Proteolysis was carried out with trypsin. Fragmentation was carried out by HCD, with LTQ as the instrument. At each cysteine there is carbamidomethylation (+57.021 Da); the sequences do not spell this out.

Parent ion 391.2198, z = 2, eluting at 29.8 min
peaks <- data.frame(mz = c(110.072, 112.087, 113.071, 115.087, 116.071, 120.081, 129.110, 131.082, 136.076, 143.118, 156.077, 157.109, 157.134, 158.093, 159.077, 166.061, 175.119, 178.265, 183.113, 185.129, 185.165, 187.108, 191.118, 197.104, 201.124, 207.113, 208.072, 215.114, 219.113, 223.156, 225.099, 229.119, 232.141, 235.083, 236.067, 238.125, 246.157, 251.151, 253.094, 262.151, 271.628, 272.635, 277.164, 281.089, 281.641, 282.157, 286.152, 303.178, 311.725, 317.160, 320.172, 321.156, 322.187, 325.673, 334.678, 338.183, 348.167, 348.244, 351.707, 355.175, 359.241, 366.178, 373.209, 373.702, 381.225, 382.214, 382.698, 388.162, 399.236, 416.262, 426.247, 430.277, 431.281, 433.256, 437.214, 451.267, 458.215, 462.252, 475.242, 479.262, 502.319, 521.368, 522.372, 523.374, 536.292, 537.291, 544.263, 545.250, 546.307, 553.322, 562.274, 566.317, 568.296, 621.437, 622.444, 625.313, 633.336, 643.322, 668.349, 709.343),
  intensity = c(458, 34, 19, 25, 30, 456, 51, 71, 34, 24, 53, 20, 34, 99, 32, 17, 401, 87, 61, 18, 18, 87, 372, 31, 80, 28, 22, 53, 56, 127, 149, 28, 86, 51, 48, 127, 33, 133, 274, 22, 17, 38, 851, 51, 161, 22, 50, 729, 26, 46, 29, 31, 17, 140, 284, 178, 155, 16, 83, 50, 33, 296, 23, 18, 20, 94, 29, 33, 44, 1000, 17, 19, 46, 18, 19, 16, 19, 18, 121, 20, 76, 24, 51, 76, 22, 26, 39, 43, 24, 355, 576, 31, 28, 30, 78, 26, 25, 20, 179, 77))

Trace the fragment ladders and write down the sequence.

Taking the precursor at m/z 391.2198 with its charge of 2+, we get a neutral mass of 780.425 Da.

y series (read from the C-terminus; start 19.018, water plus a proton):
y1 175.119: +156.101 = R
y2 232.141: +57.022 = G
y3 303.178: +71.037 = A
y4 416.262: +113.084 = L/I
y5 553.322: +137.060 = H
y6 668.349: +115.027 = D
What remains between the final y ion and the whole peptide (MH+)? 113.08 = L/I

In the b series, reading runs from the N-terminus and begins at a proton (1.007):
b2 229.119: +228.112 = a gap, perhaps D + L/I, or E + V, or M + P
b3 366.178: +137.059 = H
b4 479.262: +113.084 = L/I
Remaining mass between the last b ion and MH+ - H2O: 284.16 = a gap, perhaps Q + R

The spectrum is assigned to LDHLAGR, calculated mass 780.424 Da. Telling L from I takes more than these masses.

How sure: very high, 99%
Peak labels: 110.072 = imm H, 112.087 = imm R-17, 157.109 = y1-18, 157.134 = internal LA-28, 158.093 = y1-17, 175.119 = y1, 185.129 = internal LA, 201.124 = a2, 215.114 = y2-17, 223.156 = internal HL-28, 225.099 = internal DH-28, 229.119 = b2, 232.141 = y2, 251.151 = internal HL, 253.094 = internal DH, 277.164 = y5^2+, 286.152 = y3-17, 303.178 = y3, 322.187 = internal HLA, 325.673 = y6-18^2+, 334.678 = y6^2+, 338.183 = a3, 348.167 = b3-18, 366.178 = b3, 382.214 = precursor-18^2+, 399.236 = y4-17, 416.262 = y4, 437.214 = internal DHLA, 451.267 = a4, 479.262 = b4, 536.292 = y5-17, 553.322 = y5, 668.349 = y6